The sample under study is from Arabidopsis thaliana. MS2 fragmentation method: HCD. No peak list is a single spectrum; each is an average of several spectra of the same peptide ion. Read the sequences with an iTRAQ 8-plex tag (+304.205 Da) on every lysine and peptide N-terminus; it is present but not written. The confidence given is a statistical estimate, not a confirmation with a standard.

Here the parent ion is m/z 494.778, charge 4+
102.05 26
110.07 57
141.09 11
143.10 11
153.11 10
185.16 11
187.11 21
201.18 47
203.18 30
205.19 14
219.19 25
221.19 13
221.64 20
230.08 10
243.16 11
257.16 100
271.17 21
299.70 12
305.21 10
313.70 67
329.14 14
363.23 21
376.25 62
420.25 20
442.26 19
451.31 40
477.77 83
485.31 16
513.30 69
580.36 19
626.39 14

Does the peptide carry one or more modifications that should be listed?
No modification to report.

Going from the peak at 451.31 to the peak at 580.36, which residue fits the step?
The gap is 129.05, which matches glutamate (E), residue mass 129.04.

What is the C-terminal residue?
Lysine, symbol K.

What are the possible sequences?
{"AHLVNDVEDVEK": "very strong"}

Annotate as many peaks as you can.
immonium E 102.05, immonium H 110.07, internal-ND 230.08, b2^2 257.16, tag ion 305.21, b3^2 313.70, internal-VND 329.14, b4^2 363.23, b1 376.25, b5^2 420.25, y1 451.31, b6^2 477.77, a2 485.31, b2 513.30, y2 580.36, b3 626.39

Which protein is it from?
Soluble inorganic pyrophosphatase 6, chloroplastic (PPA6, Q9LXC9), residues 223 to 234.

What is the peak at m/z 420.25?
You are looking at b5^2 at m/z 420.25, which corresponds to the first 5 residues (AHLVN), charge 2+.

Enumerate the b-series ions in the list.
b1, b2, b3, b4, b5 and b6.